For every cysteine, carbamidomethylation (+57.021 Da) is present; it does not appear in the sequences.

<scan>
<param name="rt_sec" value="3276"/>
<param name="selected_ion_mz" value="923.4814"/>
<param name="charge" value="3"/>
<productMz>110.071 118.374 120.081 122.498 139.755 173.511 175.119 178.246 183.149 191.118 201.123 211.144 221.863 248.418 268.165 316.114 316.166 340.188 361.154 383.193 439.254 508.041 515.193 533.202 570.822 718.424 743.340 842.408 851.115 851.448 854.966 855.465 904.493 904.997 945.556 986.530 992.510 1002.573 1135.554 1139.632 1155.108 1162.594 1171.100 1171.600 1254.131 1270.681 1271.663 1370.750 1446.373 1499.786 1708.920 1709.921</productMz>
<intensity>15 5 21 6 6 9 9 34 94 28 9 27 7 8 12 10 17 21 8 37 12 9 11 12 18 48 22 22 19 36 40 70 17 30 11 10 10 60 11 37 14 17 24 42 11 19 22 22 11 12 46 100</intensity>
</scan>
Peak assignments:
| m/z | ion |
|---|---|
| 175.119 | y1 +R |
| 718.424 | y6 |
| 945.556 | y8 +NL |
| 1002.573 | y9 +G |
| 1139.632 | y10 +H |
| 1270.681 | y11 +M |
| 1708.920 | y15 |
| 854.966 | y15++ |
| 904.493 | y16++ +V |
| 316.166 | b3 +AFP |
| 191.118 | a2 |
| 268.165 | PIG internal |
| 340.188 | PIE internal |
| 361.154 | CTV internal |
| 383.193 | PIGD internal |
| 439.254 | VPIE internal |
| 110.071 | imm(H) |
| 120.081 | imm(F) |
| 855.465 | y15++ M+1 |
| 904.997 | y16++ M+1 |
Best hit: AFPIGDCTVVPIEVMHGNLPILGYR (confidence 0.90)
Chemical formula: C126H198N32O34S2; Calculated mass: 2767.4190 Da; Precursor error: +1.2 ppm; Explained intensity: 45%; Cleavages seen: 9 of 24; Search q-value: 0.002; Residues whose order the peaks leave open: A1-P3, I4-V9, P11-V14, N18-L19, P20-Y24

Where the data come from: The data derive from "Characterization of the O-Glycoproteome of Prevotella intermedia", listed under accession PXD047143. Sample from Prevotella intermedia ATCC 25611 = DSM 20706. Recorded for this sample: strain: ATCC 25611. Cleavage enzyme: trypsin. The instrument in this experiment was Orbitrap Fusion Lumos; ions were fragmented by HCD.